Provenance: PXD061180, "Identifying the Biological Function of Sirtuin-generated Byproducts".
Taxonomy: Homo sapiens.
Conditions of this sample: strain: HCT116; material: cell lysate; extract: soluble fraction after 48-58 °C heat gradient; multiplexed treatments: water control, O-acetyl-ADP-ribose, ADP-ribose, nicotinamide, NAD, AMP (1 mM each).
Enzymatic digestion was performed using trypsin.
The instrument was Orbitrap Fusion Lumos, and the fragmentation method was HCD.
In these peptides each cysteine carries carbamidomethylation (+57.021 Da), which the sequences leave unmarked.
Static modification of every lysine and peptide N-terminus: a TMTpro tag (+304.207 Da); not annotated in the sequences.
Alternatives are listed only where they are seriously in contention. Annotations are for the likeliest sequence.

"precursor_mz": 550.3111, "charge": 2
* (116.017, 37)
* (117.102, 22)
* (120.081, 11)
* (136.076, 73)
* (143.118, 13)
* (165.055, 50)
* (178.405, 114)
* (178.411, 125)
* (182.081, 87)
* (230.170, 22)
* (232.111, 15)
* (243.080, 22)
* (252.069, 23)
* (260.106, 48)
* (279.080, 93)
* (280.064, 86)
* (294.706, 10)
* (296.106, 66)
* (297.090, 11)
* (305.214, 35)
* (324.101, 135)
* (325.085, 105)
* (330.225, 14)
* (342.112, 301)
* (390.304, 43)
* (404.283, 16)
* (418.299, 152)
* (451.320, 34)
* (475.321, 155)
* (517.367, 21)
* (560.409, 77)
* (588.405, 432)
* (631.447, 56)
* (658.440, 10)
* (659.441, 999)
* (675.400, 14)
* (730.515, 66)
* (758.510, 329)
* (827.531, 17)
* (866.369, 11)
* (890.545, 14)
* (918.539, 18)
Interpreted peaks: y1 +Y (182.081), y2 +C (342.112), b1 +I (418.299), b2 +G (475.321), b3 +L (588.405), b4 +A (659.441), b5 +V (758.510), b6 +C (918.539), y2-H2O (324.101), a1 (390.304), a3 (560.409), a4 (631.447), a5 (730.515), a6 (890.545), internal VC-CO (232.111), internal VC (260.106), Y immonium (136.076), intact tag (305.214)
Ranked matches: {"IGLAVCY": "99%"}
Formula: C44[13C]7H83N9[15N]2O13S
Monoisotopic mass: 1098.6068 Da
Share of listed intensity explained: 76%
Backbone bonds with an ion: 6 of 6
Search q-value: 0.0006
Source protein: Deaminated glutathione amidase (NIT1, Q86X76)
Residues: 198-204
Measured neutral mass: 1098.608 Da
Specificity: one end was not made by the enzyme